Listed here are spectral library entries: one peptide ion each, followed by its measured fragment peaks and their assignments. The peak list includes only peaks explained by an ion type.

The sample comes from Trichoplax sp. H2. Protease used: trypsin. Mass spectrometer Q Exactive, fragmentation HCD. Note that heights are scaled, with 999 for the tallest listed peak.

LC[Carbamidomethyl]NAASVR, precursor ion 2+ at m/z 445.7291
72.081 16 immonium V
86.097 999 immonium L/I
87.056 51 immonium N
133.043 63 immonium C(cam)
175.119 121 y1
246.127 78 a2
274.122 146 b2
275.080 47 internal C[Carbamidomethyl]N
361.219 77 y3
380.675 30 y7-NH3^2
389.185 36 y7^2
414.243 29 y4-H2O
432.256 148 y4
503.294 126 y5
600.312 18 y6-NH3
617.336 301 y6
777.363 28 y7
Confidence in the match: confident, 99%

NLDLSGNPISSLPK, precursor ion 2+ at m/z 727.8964
129.102 331 y1-H2O
147.112 156 y1
173.129 124 internal LS-CO
183.113 288 internal LS-H2O
183.149 118 internal PI-CO
200.139 999 a2
201.123 155 internal LS
211.107 124 b2-NH3
211.143 98 internal PI
228.134 893 b2
229.118 98 internal LD
244.165 345 y2
343.161 436 b3
741.446 166 y7
912.511 162 y9
999.533 315 y10
1227.649 383 y12
Confidence in the match: confident, 99%

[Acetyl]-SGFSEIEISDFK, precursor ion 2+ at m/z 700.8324
102.055 115 a1
120.081 999 immonium F
129.102 220 y1-H2O
130.086 63 y1-NH3
147.113 142 y1
169.060 34 b2-H2O
217.081 38 internal SE
243.134 41 internal EI
294.182 226 y2
306.145 52 a3
334.138 153 b3
403.160 57 b4-H2O
409.211 38 y3
421.176 43 b4
459.211 33 internal SEIE
496.237 148 y4
532.201 57 b5-H2O
609.323 41 y5
738.366 50 y6
851.446 63 y7
1067.511 160 y9
Confidence in the match: confident, 99%

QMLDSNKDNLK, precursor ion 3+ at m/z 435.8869
104.053 43 immonium M
129.102 999 y1-H2O
130.086 235 y1-NH3
147.112 367 y1
242.095 49 b2-H2O
409.720 166 y7^2
429.880 134 precursor-H2O^3
467.233 133 y8^2
470.206 98 b4-H2O
489.265 86 y4
523.775 53 y9^2
Confidence in the match: confident, 99%

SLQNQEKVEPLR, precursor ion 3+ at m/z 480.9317
101.071 41 immonium Q
102.055 46 immonium E
173.128 999 a2
175.119 232 y1
201.123 155 b2
243.108 47 internal QN
385.254 212 y3
514.296 111 y4
556.800 54 y9^2
611.832 150 y10-H2O^2
612.326 275 y10-NH3^2
613.370 103 y5
620.833 102 y10^2
741.463 56 y6
Confidence in the match: confident, 99%